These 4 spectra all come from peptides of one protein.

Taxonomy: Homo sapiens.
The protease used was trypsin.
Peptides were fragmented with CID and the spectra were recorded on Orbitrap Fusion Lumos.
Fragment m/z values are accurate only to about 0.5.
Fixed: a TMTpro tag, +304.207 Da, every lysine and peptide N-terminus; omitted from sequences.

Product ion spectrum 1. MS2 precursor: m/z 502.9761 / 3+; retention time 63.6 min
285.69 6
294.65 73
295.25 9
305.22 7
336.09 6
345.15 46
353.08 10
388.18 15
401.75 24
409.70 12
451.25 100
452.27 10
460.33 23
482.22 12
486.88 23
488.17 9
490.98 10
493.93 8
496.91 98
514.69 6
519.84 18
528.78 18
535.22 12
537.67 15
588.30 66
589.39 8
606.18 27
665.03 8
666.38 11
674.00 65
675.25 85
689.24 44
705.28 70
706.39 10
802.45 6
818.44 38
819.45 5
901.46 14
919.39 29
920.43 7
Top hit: TEAVLTHK
How sure: confident
Ion assignments: 294.65 -> y2²⁺, 345.15 -> y3²⁺, 353.08 -> b4²⁺, 401.75 -> y4²⁺, 409.70 -> b5²⁺, 451.25 -> y1, 452.27 -> y1 13C, 460.33 -> b6²⁺, 486.88 -> y6²⁺, 496.91 -> parent-H2O³⁺, 519.84 -> b7-H2O²⁺, 528.78 -> b7²⁺, 535.22 -> b2, 588.30 -> y2, 589.39 -> y2 13C, 606.18 -> b3, 689.24 -> y3, 705.28 -> b4, 706.39 -> b4 13C, 802.45 -> y4, 818.44 -> b5, 819.45 -> b5 13C, 901.46 -> y5, 919.39 -> b6, 920.43 -> b6 13C

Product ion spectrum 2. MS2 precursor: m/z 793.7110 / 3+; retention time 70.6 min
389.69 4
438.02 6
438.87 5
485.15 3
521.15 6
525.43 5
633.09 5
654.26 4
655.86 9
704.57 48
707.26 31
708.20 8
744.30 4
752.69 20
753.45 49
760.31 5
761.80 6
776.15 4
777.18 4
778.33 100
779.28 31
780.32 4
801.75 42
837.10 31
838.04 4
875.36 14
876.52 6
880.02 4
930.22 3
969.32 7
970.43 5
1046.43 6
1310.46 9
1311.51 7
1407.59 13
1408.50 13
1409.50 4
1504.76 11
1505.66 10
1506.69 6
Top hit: TDADAPPPPEDWEEHVNR
How sure: confident
Ion assignments: 485.15 -> y7²⁺, 521.15 -> b2, 654.26 -> y5, 655.86 -> y10²⁺, 704.57 -> y11²⁺, 707.26 -> b4, 708.20 -> b4 13C, 752.69 -> y12²⁺, 760.31 -> b5-H2O, 778.33 -> b5, 779.28 -> b5 13C, 801.75 -> y13²⁺, 837.10 -> y14²⁺, 875.36 -> b6, 876.52 -> b6 13C, 969.32 -> y7, 970.43 -> y7 13C, 1046.43 -> b16²⁺, 1310.46 -> y10, 1311.51 -> y10 13C, 1407.59 -> y11, 1408.50 -> y11 13C, 1504.76 -> y12, 1505.66 -> y12 13C

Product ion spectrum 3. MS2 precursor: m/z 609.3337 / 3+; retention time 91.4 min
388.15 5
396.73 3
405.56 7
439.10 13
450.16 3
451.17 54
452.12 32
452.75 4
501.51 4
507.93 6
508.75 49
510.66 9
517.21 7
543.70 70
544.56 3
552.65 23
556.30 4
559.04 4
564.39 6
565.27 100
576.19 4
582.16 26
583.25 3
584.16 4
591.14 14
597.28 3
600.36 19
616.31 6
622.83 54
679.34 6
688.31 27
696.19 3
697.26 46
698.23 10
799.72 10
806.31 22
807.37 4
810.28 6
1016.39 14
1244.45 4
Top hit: GDVDDPLLDMK
How sure: confident
Ion assignments: 405.56 -> y4²⁺, 451.17 -> y1, 508.75 -> b7²⁺, 510.66 -> y6²⁺, 556.30 -> b8-H2O²⁺, 565.27 -> b8²⁺, 576.19 -> b3, 582.16 -> y2, 583.25 -> y2 13C, 622.83 -> b9²⁺, 688.31 -> b10²⁺, 697.26 -> y3, 698.23 -> y3 13C, 806.31 -> b5, 807.37 -> b5 13C, 810.28 -> y4, 1016.39 -> b7, 1244.45 -> b9

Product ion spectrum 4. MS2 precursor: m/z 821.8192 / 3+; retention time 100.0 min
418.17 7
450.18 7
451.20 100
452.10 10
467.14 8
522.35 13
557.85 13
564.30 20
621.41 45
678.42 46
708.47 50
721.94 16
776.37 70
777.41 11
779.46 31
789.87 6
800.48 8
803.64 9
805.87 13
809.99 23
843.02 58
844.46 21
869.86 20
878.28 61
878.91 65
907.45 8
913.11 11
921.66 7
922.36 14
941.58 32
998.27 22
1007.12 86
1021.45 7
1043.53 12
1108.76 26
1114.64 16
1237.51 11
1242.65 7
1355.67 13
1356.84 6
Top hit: LASSLPGLAQISNQASGLK
How sure: confident
Ion assignments: 418.17 -> b1, 451.20 -> y1, 452.10 -> y1 13C, 522.35 -> b8²⁺, 557.85 -> b9²⁺, 564.30 -> y2, 621.41 -> y3, 678.42 -> b11²⁺, 708.47 -> y4, 721.94 -> b12²⁺, 776.37 -> b5, 777.41 -> b5 13C, 779.46 -> y5, 843.02 -> b14²⁺, 844.46 -> y14²⁺, 878.91 -> b15²⁺, 907.45 -> y6, 913.11 -> b16-H2O²⁺, 922.36 -> b16²⁺, 941.58 -> b17-H2O²⁺, 998.27 -> b18-H2O²⁺, 1007.12 -> b18²⁺, 1021.45 -> y7, 1043.53 -> b8, 1114.64 -> b9, 1242.65 -> b10, 1355.67 -> b11, 1356.84 -> b11 13C

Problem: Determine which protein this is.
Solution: KAT8 regulatory NSL complex subunit 3 (KANSL3, Q9P2N6).

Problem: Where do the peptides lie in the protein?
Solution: TDADAPPPPEDWEEHVNR (112-129), GDVDDPLLDMK (387-397), TEAVLTHK (570-577), LASSLPGLAQISNQASGLK (838-856).

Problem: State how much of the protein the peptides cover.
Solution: Of 904 residues, they cover 56 (6%).